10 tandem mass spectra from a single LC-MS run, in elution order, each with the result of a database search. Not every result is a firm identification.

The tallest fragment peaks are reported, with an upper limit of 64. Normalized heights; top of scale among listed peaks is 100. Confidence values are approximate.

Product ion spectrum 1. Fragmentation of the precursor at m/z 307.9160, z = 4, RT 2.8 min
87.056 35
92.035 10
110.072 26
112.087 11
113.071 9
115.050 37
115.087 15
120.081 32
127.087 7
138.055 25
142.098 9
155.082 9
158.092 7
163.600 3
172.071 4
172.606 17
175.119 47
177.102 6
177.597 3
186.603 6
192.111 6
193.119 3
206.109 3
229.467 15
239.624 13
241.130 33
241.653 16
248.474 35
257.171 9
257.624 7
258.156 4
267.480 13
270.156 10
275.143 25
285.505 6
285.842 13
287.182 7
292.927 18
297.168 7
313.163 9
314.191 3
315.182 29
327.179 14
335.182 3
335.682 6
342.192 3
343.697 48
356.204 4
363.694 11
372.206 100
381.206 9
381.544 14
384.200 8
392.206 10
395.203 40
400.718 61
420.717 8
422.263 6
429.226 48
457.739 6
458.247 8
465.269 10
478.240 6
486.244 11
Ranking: {"SR[+14.0157]GGGGGGFHR[+14.0157]R": "probable, 85%", "anything else": "unlikely, 15%"}
Error: +1.3 ppm; Bond coverage: 9 of 11; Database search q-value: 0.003; Observed mass: 1227.635 Da; Order not fixed by the main ion series: G8-F9, H10-R11
Interpreted peaks: internal GG-CO at 87.056, imm. H at 110.072, imm. R-NH3 at 112.087, internal GG at 115.050, imm. F at 120.081, b3²⁺ at 158.092, internal GGG at 172.071, y1 at 175.119, b4-H2O²⁺ at 177.597, b4²⁺ at 186.603, b5-H2O²⁺ at 206.109, y5³⁺ at 229.467, b2-NH3 at 241.130, y3²⁺ at 241.653, y6³⁺ at 248.474, b2 at 258.156, y7³⁺ at 267.480, a3 at 287.182, b3-H2O at 297.168, b3 at 315.182, y5-NH3²⁺ at 335.182, internal R[+14.0157]GGG at 342.192, y5²⁺ at 343.697, y6-NH3²⁺ at 363.694, b4 at 372.206, y11³⁺ at 381.206, y7-NH3²⁺ at 392.206, y7²⁺ at 400.718, y8-NH3²⁺ at 420.717, b5 at 429.226, y9²⁺ at 457.739, a6 at 458.247, y3-NH3 at 465.269, b6 at 486.244

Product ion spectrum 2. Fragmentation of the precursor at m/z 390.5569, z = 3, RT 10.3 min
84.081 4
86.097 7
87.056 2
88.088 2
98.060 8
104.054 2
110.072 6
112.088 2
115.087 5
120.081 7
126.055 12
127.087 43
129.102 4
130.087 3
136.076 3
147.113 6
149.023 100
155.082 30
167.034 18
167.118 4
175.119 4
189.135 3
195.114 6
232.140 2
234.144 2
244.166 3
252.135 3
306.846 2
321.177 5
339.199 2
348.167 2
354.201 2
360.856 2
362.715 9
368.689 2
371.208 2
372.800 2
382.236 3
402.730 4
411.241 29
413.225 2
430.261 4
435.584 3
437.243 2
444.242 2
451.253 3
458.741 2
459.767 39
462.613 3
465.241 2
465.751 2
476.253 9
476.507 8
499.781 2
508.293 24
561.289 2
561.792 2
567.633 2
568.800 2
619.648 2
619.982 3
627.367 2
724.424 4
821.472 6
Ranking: {"GPPPPPPGR[+28.0313]GGR": "probable, 85%", "anything else": "unlikely, 15%"}
Error: +2.0 ppm; Bond coverage: 7 of 11; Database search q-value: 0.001; Observed mass: 1168.649 Da; Order not fixed by the main ion series: G1-P2, P7-G10
Interpreted peaks: imm. R-NH3 at 112.088, a2 at 127.087, b2 at 155.082, internal PP-CO at 167.118, y1 at 175.119, internal PP at 195.114, y2 at 232.140, b3 at 252.135, y9³⁺ at 306.846, y10³⁺ at 339.199, y7-NH3²⁺ at 354.201, y7²⁺ at 362.715, y8-NH3²⁺ at 402.730, y8²⁺ at 411.241, y9-NH3²⁺ at 451.253, y9²⁺ at 459.767, y10-NH3²⁺ at 499.781, y10²⁺ at 508.293, y6 at 627.367, y7 at 724.424, y8 at 821.472

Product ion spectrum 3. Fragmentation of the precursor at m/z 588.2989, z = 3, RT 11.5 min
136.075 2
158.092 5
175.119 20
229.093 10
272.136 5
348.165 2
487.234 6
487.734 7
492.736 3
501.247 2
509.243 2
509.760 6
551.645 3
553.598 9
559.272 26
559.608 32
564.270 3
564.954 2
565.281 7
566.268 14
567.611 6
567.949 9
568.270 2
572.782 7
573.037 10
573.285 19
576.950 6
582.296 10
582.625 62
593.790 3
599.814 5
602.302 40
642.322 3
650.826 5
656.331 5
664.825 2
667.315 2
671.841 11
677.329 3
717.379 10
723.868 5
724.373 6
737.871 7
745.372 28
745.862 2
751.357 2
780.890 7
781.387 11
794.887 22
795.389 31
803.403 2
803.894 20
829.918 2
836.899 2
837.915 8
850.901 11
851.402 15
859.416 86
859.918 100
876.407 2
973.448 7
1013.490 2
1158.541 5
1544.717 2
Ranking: {"GGNFR[+28.0313]GGAPGNR[+28.0313]GGYNR": "probable, 85%", "anything else": "unlikely, 15%"}
Error: -1.3 ppm; Bond coverage: 9 of 16; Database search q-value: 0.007; Observed mass: 1761.875 Da; Order not fixed by the main ion series: G1-N3, F4-R5, G6-A8, P9-N11
Interpreted peaks: imm. Y at 136.075, y1-NH3 at 158.092, y1 at 175.119, b3 at 229.093, y2-NH3 at 272.136, y9-NH3²⁺ at 501.247, y4 at 509.243, y9²⁺ at 509.760, y11-NH3²⁺ at 565.281, y5 at 566.268, parent-H2O³⁺ at 582.296, parent-NH3³⁺ at 582.625, y12-NH3²⁺ at 593.790, y12²⁺ at 602.302, b14²⁺ at 656.331, a8 at 717.379, b15²⁺ at 737.871, b8 at 745.372, b16²⁺ at 794.887, b16²⁺+i at 795.389, b11 at 1013.490

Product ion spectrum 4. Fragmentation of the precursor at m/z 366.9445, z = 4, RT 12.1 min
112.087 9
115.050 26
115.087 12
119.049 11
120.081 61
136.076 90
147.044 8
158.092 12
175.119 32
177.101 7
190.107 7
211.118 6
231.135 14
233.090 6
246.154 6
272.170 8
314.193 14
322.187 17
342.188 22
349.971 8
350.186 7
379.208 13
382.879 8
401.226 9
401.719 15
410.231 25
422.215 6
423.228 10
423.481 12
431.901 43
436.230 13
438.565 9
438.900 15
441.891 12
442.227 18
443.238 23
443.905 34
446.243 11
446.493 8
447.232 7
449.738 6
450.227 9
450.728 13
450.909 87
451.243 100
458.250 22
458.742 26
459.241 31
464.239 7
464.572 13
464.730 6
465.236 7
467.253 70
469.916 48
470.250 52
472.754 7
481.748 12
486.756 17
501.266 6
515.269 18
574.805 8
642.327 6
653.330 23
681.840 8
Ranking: {"GGGFR[+28.0313]GGR[+28.0313]GGGGGGFR": "probable, 85%", "anything else": "unlikely, 15%"}
Error: -0.4 ppm; Bond coverage: 12 of 15; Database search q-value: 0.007; Observed mass: 1463.749 Da; Order not fixed by the main ion series: G6-R8
Interpreted peaks: imm. R-NH3 at 112.087, b2 at 115.050, imm. F at 120.081, y1-NH3 at 158.092, y1 at 175.119, y3²⁺ at 190.107, y2 at 322.187, y3 at 379.208, y12³⁺ at 382.879, b8²⁺ at 401.226, y13³⁺ at 431.901, y4 at 436.230, b10-NH3²⁺ at 449.738, y14³⁺ at 450.909, y14³⁺+i at 451.243, b10²⁺ at 458.250, y15³⁺ at 469.916, y15³⁺+i at 470.250, y11²⁺ at 481.748, b11²⁺ at 486.756, b12²⁺ at 515.269

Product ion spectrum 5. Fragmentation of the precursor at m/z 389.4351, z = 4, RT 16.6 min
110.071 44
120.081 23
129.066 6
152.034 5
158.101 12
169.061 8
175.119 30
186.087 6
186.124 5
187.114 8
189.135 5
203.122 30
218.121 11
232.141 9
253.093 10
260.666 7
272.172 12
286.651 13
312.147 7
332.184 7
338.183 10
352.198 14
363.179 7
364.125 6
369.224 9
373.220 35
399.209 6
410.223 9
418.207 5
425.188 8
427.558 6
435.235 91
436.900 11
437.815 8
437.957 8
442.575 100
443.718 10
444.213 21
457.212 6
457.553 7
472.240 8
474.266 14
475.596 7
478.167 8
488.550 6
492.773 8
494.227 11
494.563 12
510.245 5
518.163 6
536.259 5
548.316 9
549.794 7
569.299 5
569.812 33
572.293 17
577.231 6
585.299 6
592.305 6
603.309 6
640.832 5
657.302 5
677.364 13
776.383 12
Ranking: {"GQNHN[+0.9840]VQGFHPYR": "possible, 40%", "GQN[+0.9840]HNVQGFHPYR": "unlikely, 30%", "GQNHNVQ[+0.9840]GFHPYR": "unlikely, 25%"}
Localization is not certain.
Observed mass: 1553.711 Da
Interpreted peaks, assuming the first: imm. H at 110.071, imm. F at 120.081, b2-NH3 at 169.061, y1 at 175.119, b2 at 186.087, y3²⁺ at 218.121, y4²⁺ at 286.651, y2 at 338.183, y3-NH3 at 418.207, y3 at 435.235, y7-NH3²⁺ at 444.213, y4 at 572.293, y6 at 776.383

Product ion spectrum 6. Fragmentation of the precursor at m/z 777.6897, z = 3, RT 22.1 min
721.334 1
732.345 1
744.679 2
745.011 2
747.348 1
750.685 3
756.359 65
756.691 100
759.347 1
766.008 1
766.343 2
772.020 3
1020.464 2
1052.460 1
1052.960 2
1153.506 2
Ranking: {"GR[+14.0157]GGGSGNFM[+15.9949]GR[+14.0157]GGNFGGGGGNFGR": "unlikely, 35%", "anything else": "likely, 65%"}
Observed mass: 2330.047 Da
Interpreted peaks: y8 at 721.334, parent-CH4SO³⁺ at 756.359, parent-CH4SO³⁺+i at 756.691, parent-NH3³⁺ at 772.020, y23-CH4SO²⁺ at 1020.464, y23²⁺ at 1052.460, y23²⁺+i at 1052.960, y13 at 1153.506

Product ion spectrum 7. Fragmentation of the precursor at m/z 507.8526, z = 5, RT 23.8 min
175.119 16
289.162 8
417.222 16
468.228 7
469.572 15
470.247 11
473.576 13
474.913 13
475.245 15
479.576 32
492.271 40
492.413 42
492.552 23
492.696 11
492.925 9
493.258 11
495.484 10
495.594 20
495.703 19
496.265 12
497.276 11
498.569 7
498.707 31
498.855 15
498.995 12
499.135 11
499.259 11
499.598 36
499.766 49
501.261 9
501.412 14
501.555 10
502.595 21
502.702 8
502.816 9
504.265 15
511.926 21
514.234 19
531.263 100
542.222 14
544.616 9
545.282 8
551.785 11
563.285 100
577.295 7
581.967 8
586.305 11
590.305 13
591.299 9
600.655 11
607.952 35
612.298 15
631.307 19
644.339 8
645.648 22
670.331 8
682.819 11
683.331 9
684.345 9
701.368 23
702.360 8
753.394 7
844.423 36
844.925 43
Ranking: {"GGGGGR[+28.0313]GGLHDFRSPPPGM[+15.9949]GLNQNR": "unlikely, 30%", "GGGGGRGGLHDFR[+28.0313]SPPPGM[+15.9949]GLNQNR": "unlikely, 5%", "anything else": "likely, 65%"}
Localization is not certain.
Observed mass: 2534.227 Da
Interpreted peaks, assuming the first: y1 at 175.119, y2 at 289.162, y3 at 417.222, b6 at 470.247, b15³⁺ at 479.576, b16³⁺ at 511.926, y4-NH3 at 514.234, y4 at 531.263, b18³⁺ at 563.285, b19³⁺ at 612.298, b20³⁺ at 631.307, b14²⁺ at 670.331, y6-NH3 at 684.345, y6 at 701.368, b18²⁺ at 844.423, b18²⁺+i at 844.925

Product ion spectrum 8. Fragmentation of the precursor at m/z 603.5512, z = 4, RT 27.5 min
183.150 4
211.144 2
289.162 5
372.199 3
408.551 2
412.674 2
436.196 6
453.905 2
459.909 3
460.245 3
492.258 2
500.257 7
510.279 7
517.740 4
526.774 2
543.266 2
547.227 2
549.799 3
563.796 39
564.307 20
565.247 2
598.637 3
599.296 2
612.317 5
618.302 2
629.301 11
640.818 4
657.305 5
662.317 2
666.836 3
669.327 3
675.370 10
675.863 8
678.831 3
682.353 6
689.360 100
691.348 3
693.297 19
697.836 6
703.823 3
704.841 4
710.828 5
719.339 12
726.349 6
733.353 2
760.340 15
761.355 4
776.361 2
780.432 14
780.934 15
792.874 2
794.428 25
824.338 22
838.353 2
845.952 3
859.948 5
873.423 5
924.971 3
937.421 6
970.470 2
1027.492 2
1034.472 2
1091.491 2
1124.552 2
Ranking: {"GGFGGGR[+28.0313]R[+28.0313]GGPGGPPGPLMEQM[+15.9949]GGR": "unlikely, 30%", "anything else": "likely, 70%"}
Observed mass: 2410.176 Da
Interpreted peaks: internal PL-CO at 183.150, internal PL at 211.144, y3 at 289.162, y4-CH4SO at 372.199, b14³⁺ at 408.551, y7²⁺ at 412.674, y4 at 436.196, b16³⁺ at 459.909, b16³⁺+i at 460.245, b17³⁺ at 492.258, y5-CH4SO at 500.257, y9²⁺ at 517.740, b12-NH3²⁺ at 526.774, y5-NH3 at 547.227, b13²⁺ at 563.796, parent-NH3⁴⁺ at 599.296, b14²⁺ at 612.317, y6-CH4SO at 629.301, b16²⁺ at 689.360, y6 at 693.297, y7-CH4SO at 760.340, b18²⁺ at 794.428, y7 at 824.338, b19²⁺ at 859.948, y8-CH4SO at 873.423, y8 at 937.421, y9-CH4SO at 970.470, y10-CH4SO at 1027.492, y9 at 1034.472, y10 at 1091.491, y11-CH4SO at 1124.552

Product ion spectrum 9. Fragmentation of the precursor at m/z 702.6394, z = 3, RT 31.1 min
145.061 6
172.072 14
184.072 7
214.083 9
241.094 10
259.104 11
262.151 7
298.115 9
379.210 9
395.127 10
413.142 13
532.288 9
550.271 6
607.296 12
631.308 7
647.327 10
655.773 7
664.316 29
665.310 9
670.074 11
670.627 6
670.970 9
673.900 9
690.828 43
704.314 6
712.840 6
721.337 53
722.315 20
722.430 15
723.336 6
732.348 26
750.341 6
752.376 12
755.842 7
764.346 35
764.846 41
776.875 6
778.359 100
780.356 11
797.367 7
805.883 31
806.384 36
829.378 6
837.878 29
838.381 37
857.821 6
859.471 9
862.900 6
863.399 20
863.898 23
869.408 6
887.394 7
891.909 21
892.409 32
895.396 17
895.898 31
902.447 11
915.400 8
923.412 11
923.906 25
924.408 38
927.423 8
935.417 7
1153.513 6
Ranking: {"GGGSGNFM[+31.9898]GRGGNFGGGGGNFGR": "possible, 40%", "anything else": "possible, 60%"}
Observed mass: 2104.896 Da
Interpreted peaks: b3 at 172.072, b4-H2O at 241.094, b4 at 259.104, b5-H2O at 298.115, y3 at 379.210, b6-NH3 at 413.142, y5 at 550.271, y6 at 607.296, b14-H2O²⁺ at 655.773, y7 at 664.316, y8-NH3 at 704.314, y8 at 721.337, y9 at 778.359, y18²⁺ at 895.898, y19²⁺ at 924.408, y13 at 1153.513

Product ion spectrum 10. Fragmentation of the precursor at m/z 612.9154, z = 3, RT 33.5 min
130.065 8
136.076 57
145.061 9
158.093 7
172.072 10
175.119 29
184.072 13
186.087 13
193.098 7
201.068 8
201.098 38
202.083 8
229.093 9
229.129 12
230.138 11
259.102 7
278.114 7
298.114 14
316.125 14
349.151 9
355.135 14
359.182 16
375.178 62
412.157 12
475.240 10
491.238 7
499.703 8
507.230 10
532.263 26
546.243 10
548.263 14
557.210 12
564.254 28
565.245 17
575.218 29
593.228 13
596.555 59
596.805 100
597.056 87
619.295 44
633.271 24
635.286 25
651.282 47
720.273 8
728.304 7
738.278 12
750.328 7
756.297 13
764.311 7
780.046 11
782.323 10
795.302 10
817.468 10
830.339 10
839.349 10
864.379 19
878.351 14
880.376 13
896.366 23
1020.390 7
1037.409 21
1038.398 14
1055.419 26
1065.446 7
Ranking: {"GGGGSGGYYGQGGMSGGGW[+31.9898]R": "likely, 80%", "anything else": "unlikely, 20%"}
Observed mass: 1835.724 Da
Interpreted peaks: imm. Y at 136.076, y1-NH3 at 158.093, b3 at 172.072, y1 at 175.119, internal GGS-H2O at 184.072, a4 at 201.098, internal GGS at 202.083, b4 at 229.093, internal GGGS at 259.102, internal GGY at 278.114, b5-H2O at 298.114, b5 at 316.125, internal YGQ at 349.151, b6-H2O at 355.135, y2-H2O at 375.178, b7-H2O at 412.157, y4 at 507.230, y5 at 564.254, b8-H2O at 575.218, b8 at 593.228, y6-H2O at 633.271, y6 at 651.282, a9 at 728.304, b9-H2O at 738.278, b9 at 756.297, y7-H2O at 764.311, y7 at 782.323, b10-H2O at 795.302, y8 at 839.349, y9-H2O at 878.351, y9 at 896.366, b13-H2O at 1037.409, b13-NH3 at 1038.398, b13 at 1055.419

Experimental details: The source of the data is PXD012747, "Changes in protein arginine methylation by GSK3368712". Derived from Homo sapiens. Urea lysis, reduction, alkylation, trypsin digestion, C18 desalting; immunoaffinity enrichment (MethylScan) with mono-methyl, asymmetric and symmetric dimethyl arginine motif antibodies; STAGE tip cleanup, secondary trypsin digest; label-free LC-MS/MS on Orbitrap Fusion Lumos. Proteins were cut into peptides with trypsin. MS2 fragmentation method: HCD.